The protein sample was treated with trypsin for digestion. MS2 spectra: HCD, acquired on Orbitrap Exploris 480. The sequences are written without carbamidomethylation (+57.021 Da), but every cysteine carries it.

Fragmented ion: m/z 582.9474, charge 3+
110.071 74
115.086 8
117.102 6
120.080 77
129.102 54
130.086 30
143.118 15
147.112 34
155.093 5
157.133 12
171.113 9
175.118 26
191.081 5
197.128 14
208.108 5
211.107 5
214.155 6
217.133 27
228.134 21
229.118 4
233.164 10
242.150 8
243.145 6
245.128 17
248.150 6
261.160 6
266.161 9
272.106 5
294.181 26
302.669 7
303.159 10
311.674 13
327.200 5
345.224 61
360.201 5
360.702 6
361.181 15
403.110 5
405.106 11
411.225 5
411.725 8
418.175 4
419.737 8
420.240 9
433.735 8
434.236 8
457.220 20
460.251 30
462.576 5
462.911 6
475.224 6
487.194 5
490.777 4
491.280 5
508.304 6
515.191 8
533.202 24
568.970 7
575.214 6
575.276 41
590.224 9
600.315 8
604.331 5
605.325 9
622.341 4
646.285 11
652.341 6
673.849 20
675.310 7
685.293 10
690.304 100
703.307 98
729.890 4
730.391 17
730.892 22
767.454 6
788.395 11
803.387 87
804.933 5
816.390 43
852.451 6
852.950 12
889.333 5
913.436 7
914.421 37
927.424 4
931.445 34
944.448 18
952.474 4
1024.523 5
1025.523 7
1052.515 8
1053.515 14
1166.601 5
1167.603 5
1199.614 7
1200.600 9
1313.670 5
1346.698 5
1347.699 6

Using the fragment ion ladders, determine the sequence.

The precursor m/z of 582.9474 at charge 3+ translates to a neutral mass of 1745.820 Da.

Reading from the C-terminal end, the y series starts at water plus a proton (19.018):
y1 175.118: +156.100 = R
y3 345.224: +170.106 = a gap, perhaps A + V, or G + L/I
y4 460.251: +115.027 = D
y5 575.276: +115.025 = D
y6 690.304: +115.028 = D
y7 803.387: +113.083 = L/I
y8 931.445: +128.058 = Q
Subtract the last y ion from the whole peptide (MH+): 815.38 = a stretch that the mass alone does not identify

b-ion series, N-terminus onward, starting at 1.007 (a proton):
b? 418.175: +417.168 = a stretch that the mass alone does not identify
b? 533.202: +115.027 = D
b? 646.285: +113.083 = L/I
b? 703.307: +57.022 = G
b? 816.390: +113.083 = L/I
b? 944.448: +128.058 = Q

Sequence with mass gaps: <417.168>DLGLQLDDD<170.106>R. Each L may be isoleucine.

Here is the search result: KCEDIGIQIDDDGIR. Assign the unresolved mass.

Gap 417.168 -> KC[Carbamidomethyl]E (417.168)
Gap 170.106 -> GI (170.106)
Its calculated mass is 1745.825 Da, and the precursor gives 1745.820.

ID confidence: confident, 99%
Assignments: {"175.12": "y1", "345.22": "y3", "460.25": "y4", "575.28": "y5", "690.30": "y6", "803.39": "y7", "931.45": "y8", "418.18": "b3", "533.20": "b4", "646.29": "b5", "703.31": "b6", "816.39": "b7", "944.45": "b8", "913.44": "y8-H2O", "914.42": "y8-NH3", "457.22": "y8-H2O^2", "272.11": "b2-NH3", "515.19": "b4-H2O", "685.29": "b6-H2O", "927.42": "b8-NH3", "675.31": "a6", "788.40": "a7", "143.12": "int(IG-CO)", "171.11": "int(IG)", "214.16": "int(IQ-CO)", "229.12": "int(DI)", "242.15": "int(IQ)", "403.11": "int(DDDG)", "405.11": "int(CED)"}